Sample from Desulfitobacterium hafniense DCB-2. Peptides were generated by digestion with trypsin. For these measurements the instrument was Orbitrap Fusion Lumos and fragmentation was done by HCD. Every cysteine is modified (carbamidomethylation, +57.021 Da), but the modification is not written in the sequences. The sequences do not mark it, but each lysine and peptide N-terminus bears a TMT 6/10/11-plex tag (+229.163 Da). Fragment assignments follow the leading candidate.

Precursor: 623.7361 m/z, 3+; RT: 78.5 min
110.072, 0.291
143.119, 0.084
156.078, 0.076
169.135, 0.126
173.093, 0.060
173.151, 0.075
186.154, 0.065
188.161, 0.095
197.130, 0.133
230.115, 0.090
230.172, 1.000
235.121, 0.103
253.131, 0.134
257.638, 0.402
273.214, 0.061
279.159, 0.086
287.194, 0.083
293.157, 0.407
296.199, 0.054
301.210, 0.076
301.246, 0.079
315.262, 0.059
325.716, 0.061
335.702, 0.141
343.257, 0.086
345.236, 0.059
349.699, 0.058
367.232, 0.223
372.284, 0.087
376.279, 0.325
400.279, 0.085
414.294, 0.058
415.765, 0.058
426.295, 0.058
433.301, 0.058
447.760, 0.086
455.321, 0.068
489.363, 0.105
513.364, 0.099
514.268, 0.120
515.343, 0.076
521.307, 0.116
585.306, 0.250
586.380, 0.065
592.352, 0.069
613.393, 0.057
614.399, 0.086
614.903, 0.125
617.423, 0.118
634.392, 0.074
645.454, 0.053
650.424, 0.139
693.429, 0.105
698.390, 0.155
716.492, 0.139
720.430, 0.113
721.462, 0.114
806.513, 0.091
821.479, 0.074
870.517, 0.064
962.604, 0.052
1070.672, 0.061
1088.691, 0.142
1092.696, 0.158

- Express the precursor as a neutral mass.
  Applying (m/z − 1.00728) × 3 yields 1868.186 Da.

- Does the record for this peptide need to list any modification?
  None.

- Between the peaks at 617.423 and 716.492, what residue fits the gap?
  Difference 99.069, in line with valine (V) (residue mass 99.068).

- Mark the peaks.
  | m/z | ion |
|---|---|
| 376.279 | y1 +K |
| 489.363 | y2 +I |
| 617.423 | y4 +GA |
| 716.492 | y5 +V |
| 343.257 | b1 +I |
| 513.364 | b3 +LG |
| 650.424 | b4 +H |
| 325.716 | b4^2 |
| 721.462 | b5 +A |
| 315.262 | a1 |
| 110.072 | immonium H |
| 230.172 | tag ion |

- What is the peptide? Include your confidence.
  ILGHAHPVVVGAIK (secure)